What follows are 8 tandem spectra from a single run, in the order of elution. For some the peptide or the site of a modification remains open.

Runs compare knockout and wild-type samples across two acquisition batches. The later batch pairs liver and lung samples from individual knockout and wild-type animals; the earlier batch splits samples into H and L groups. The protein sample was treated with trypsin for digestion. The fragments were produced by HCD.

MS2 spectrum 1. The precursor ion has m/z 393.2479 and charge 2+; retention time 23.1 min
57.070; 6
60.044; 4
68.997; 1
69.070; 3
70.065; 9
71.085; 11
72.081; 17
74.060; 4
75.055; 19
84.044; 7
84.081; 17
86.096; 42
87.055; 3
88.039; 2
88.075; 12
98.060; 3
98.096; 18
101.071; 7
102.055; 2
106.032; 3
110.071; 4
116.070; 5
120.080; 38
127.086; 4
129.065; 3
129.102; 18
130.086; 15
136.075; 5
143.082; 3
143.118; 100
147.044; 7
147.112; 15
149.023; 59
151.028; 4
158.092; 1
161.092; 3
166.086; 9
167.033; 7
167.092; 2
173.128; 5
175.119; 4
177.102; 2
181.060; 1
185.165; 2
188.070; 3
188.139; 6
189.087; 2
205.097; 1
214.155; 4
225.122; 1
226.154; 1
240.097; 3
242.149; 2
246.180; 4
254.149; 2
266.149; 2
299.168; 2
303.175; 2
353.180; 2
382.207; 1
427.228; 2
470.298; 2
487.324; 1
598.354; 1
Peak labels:
- 72.081: imm(V)
- 84.044: imm(Q-NH3)
- 84.081: imm(K-NH3)
- 86.096: imm(L/I)
- 101.071: a1
- 129.102: y1-H2O
- 130.086: y1-NH3
- 147.112: y1
- 246.180: y2
- 299.168: b3
- 427.228: b4
- 470.298: y4-NH3
- 487.324: y4
Call: QVAQLVK (confidence 15%); GIQQVLK (confidence 10%); [Carbamidomethyl]-LAGQVLK (confidence 5%)
More than one sequence is compatible with the scan.
Measured neutral mass: 784.481 Da

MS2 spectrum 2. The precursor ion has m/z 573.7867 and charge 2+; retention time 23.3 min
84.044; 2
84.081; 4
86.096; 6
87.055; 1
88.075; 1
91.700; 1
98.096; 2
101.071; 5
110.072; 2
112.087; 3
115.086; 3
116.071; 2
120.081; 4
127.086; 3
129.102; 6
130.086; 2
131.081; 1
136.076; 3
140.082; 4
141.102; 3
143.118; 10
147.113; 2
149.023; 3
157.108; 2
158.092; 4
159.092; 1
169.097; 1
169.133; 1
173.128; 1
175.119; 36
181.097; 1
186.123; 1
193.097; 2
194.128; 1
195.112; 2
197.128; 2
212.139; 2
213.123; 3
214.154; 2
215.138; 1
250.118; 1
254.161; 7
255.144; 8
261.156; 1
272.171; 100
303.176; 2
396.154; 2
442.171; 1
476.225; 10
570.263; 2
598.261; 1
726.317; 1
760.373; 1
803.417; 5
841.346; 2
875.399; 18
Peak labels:
- 84.044: imm(Q-NH3)
- 101.071: imm(Q)
- 112.087: imm(R-NH3)
- 120.081: imm(F)
- 157.108: y1-H2O
- 158.092: y1-NH3
- 175.119: y1
- 254.161: y2-H2O
- 255.144: y2-NH3
- 272.171: y2
- 476.225: b3
- 760.373: b6
- 875.399: b7
Call: RFD[Carbamidomethyl]GVQDPR (confidence 35%); [Carbamidomethyl]-RFDGVQDPR (confidence 15%)
The doubt is over which residue is modified.
Measured neutral mass: 1145.559 Da

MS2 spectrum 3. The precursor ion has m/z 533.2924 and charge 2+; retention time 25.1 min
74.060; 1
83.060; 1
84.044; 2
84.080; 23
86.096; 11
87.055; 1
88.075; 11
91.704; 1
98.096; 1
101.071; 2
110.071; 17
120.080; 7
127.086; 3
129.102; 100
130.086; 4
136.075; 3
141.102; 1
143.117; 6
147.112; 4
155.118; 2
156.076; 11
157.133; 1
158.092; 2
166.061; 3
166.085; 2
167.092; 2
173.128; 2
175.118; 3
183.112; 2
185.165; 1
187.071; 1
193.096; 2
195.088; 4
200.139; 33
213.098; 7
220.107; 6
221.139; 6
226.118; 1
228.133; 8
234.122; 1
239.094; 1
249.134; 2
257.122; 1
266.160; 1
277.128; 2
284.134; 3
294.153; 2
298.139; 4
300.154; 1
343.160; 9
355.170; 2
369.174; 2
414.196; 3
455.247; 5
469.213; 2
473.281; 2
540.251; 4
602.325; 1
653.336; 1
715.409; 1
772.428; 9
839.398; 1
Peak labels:
- 84.044: imm(E-H2O)
- 86.096: imm(L/I)
- 101.071: imm(Q)
- 110.071: imm(H)
- 129.102: a1
- 158.092: y1-NH3
- 167.092: int. HG-CO
- 175.118: y1
- 195.088: int. HG
- 266.160: a2
- 294.153: b2
- 300.154: int. GLE
- 455.247: y8++
- 473.281: y4
- 602.325: y5
- 715.409: y6
- 772.428: y7
Call: [Carbamidomethyl]-VHGLEIQGR (confidence 75%)
Measured neutral mass: 1064.570 Da

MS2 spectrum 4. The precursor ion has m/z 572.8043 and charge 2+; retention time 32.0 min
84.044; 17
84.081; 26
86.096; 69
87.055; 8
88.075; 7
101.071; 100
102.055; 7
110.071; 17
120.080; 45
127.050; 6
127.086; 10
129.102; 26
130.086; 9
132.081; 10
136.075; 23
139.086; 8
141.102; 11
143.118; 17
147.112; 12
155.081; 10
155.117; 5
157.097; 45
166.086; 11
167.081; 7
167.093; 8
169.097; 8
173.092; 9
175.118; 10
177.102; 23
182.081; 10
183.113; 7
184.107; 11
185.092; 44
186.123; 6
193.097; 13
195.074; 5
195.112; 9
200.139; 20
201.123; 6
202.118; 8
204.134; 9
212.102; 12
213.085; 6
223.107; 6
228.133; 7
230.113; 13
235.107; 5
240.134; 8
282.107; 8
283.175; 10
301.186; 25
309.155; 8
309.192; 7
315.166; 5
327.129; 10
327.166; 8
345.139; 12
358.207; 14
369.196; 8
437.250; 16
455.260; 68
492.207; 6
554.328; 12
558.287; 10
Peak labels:
- 84.081: imm(K-NH3)
- 101.071: a1
- 120.080: imm(F)
- 129.102: y1-H2O
- 130.086: y1-NH3
- 147.112: y1
- 186.123: y2-H2O
- 202.118: a2
- 204.134: y2
- 212.102: b2-H2O
- 228.133: y5++
- 230.113: b2
- 283.175: y3-H2O
- 301.186: y3
- 309.155: int. PGPG
- 327.129: b3-H2O
- 345.139: b3
- 358.207: y4
- 455.260: y5
- 492.207: b4
- 554.328: y6
Call: [Carbamidomethyl]-ATDFVVPGPGK (confidence 70%)
Measured neutral mass: 1143.594 Da

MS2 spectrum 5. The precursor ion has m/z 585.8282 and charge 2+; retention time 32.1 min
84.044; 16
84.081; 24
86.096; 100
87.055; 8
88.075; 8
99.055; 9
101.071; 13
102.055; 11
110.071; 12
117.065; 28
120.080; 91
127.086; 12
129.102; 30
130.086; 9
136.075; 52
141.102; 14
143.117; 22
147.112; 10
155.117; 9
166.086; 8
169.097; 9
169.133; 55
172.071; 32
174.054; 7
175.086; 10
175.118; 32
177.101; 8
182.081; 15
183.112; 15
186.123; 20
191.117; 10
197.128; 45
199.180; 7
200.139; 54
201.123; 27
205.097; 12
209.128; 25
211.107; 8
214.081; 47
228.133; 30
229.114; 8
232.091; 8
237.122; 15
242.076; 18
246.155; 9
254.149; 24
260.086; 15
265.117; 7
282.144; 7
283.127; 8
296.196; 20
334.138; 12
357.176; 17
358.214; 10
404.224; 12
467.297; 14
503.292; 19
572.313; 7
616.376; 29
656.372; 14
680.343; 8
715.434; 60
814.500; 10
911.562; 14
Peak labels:
- 86.096: imm(L/I)
- 117.065: a2
- 175.118: y1
- 232.091: a3
- 242.076: b3-H2O
- 246.155: y2
- 260.086: b3
- 296.196: int. PVV
- 404.224: y4
- 503.292: y5
- 616.376: y6
- 911.562: y9
Call: GSDPVVIVSAAR (confidence 98%)
PTMs: none | Backbone bonds with an ion: 6 of 11 | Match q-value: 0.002 | Measured neutral mass: 1169.642 Da | Cleavage: one end was not made by the enzyme

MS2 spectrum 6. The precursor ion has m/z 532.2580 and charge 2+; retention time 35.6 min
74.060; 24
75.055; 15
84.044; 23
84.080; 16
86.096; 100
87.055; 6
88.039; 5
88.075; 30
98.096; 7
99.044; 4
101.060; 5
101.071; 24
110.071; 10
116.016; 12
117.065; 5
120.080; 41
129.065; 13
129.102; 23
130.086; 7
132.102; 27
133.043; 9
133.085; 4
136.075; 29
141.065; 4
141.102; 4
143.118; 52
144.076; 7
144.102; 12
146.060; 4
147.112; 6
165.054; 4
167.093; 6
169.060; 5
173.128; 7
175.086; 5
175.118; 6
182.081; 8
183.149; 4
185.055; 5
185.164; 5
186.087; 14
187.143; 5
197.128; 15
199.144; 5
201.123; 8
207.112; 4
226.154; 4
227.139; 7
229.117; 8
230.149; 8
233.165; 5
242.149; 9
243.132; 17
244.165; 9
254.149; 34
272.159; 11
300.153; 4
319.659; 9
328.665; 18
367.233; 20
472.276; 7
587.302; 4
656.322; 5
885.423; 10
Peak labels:
- 74.060: imm(T)
- 84.044: imm(Q-NH3)
- 86.096: imm(L/I)
- 88.039: imm(D)
- 101.071: imm(Q)
- 132.102: y1
- 133.043: imm(C(cam))
- 143.118: a1
- 242.149: y2-H2O
- 243.132: y2-NH3
- 244.165: a2
- 254.149: b2-H2O
- 272.159: b2
- 300.153: y3-NH3
- 367.233: b3-H2O
- 472.276: b4
- 587.302: b5
Call: [Carbamidomethyl]-ITISDC[Carbamidomethyl]GQL (confidence 70%)
Measured neutral mass: 1062.501 Da

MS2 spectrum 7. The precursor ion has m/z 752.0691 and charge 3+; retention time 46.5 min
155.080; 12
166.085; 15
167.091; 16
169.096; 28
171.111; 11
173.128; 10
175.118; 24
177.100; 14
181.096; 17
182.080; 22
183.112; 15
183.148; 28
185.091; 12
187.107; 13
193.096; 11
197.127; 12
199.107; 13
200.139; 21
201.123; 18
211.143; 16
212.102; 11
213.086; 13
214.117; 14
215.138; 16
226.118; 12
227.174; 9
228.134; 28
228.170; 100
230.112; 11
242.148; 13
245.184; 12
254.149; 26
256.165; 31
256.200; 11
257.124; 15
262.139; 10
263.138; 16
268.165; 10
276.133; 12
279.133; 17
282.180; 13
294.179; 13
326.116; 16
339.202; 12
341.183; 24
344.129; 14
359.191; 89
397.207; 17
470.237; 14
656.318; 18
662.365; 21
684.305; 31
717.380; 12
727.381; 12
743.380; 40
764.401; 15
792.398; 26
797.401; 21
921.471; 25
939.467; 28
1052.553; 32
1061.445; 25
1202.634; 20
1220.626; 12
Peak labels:
- 228.170: a2
- 242.148: int. ALG
- 256.165: b2
- 262.139: y2
- 282.180: int. IPA
- 339.202: int. PALG
- 341.183: y3-H2O
- 359.191: y3
- 470.237: b8++
- 717.380: y7
- 764.401: a7
- 792.398: b7
- 921.471: y9
- 939.467: b8
- 1052.553: b9
- 1202.634: y12
- 1220.626: b11
Call: [Carbamidomethyl]-VVLNDGHFIPALGFGTTVPDK (confidence 35%)
Measured neutral mass: 2253.185 Da

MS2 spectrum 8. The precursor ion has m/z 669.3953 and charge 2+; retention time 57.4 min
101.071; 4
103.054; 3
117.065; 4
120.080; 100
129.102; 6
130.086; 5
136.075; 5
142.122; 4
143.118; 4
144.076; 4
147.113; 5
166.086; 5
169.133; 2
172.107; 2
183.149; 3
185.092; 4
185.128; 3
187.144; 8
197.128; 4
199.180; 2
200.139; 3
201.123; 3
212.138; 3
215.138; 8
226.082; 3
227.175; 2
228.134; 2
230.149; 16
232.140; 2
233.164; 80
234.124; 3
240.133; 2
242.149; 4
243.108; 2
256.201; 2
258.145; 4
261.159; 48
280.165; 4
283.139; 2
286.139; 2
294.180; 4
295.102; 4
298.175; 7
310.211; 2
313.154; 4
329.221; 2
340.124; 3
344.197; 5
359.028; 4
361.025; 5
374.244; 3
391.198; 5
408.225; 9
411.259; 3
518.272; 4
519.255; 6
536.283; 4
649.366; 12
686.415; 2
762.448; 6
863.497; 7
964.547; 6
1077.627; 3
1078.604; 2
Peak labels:
- 101.071: imm(Q)
- 120.080: imm(F)
- 129.102: y1-H2O
- 130.086: y1-NH3
- 147.113: y1
- 187.144: int. LT-CO
- 197.128: int. LT-H2O
- 199.180: int. IL-CO
- 215.138: int. LT
- 227.175: int. IL
- 233.164: a2
- 242.149: int. LQ
- 243.108: int. QN
- 261.159: b2
- 294.180: y2
- 374.244: b3
- 391.198: y3-NH3
- 408.225: y3
- 518.272: y4-H2O
- 519.255: y4-NH3
- 536.283: y4
- 649.366: y5
- 762.448: y6
- 863.497: y7
- 964.547: y8
- 1077.627: y9
Call: LFLTTILQNFK (confidence 99%)
PTMs: none | Backbone bonds with an ion: 9 of 10 | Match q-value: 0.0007 | Measured neutral mass: 1336.776 Da | Cleavage: one end was not made by the enzyme